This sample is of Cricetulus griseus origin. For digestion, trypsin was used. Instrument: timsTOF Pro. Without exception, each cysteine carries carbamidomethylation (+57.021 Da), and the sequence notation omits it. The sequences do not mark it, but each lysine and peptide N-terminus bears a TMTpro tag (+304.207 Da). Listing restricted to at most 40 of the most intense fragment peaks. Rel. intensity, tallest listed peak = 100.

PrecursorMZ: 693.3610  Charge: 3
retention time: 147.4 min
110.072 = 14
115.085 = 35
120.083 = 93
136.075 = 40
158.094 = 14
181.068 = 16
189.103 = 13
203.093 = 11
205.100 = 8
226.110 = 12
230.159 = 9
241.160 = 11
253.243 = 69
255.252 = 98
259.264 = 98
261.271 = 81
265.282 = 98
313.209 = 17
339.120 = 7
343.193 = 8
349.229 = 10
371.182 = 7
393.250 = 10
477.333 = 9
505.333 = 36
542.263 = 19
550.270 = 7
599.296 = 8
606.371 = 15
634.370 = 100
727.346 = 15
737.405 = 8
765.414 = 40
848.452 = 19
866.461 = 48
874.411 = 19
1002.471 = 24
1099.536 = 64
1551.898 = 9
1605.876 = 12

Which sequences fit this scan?
1. SIEMTIPQFQNFYR - firm

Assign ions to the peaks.
* 599.296 = y4+
* 727.346 = y5+
* 874.411 = y6+
* 1002.471 = y7+
* 1099.536 = y8+
* 550.270 = y8++
* 505.333 = b2+
* 634.370 = b3+
* 765.414 = b4+
* 866.461 = b5+
* 158.094 = y1-NH3+
* 848.452 = b5-H2O+
* 477.333 = a2+
* 606.371 = a3+
* 120.083 = imm F
* 136.075 = imm Y

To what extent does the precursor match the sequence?
theoretical_mz=693.3615; error=-0.8 ppm.

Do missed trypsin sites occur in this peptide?
None present.